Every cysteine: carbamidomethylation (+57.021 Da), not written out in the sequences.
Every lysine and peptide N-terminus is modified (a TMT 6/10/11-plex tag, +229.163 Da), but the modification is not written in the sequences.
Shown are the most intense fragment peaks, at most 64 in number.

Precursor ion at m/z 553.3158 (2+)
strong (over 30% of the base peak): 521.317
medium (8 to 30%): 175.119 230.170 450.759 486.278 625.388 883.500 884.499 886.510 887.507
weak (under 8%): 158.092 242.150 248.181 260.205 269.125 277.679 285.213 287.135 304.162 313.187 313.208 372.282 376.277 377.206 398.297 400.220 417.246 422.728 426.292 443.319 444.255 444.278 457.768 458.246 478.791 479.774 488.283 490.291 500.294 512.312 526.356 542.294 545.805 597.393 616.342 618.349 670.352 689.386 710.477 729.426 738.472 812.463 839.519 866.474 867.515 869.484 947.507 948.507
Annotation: y1 +R at 175.119 | y2 +E at 304.162 | y3 +L at 417.246 | y4 +A at 488.283 | y5 +Q at 616.342 | y6 +L at 729.426 | b1 +M[Oxidation] at 377.206 | b2 +L at 490.291 | b3 +Q at 618.349 | b4 +A at 689.386 | y1-NH3 at 158.092 | y2-NH3 at 287.135 | y3-NH3 at 400.220 | b2-CH4SO at 426.292 | b4-CH4SO at 625.388 | b5-CH4SO at 738.472 | b6-CH4SO at 867.515 | precursor-CH4SO 2+ at 521.317 | whole tag at 230.170
Ranked matches:
* M[Oxidation]LQALER (toss-up)
* M[Oxidation]LQAIER (toss-up)
Leucine and isoleucine cannot be told apart here.
Observed mass: 1104.617 Da

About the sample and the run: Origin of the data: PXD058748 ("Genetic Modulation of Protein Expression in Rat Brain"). The sample comes from Rattus norvegicus. Experimental condition: material: whole brain. Protein digestion was performed with trypsin. Data were collected with HCD fragmentation on Orbitrap Fusion.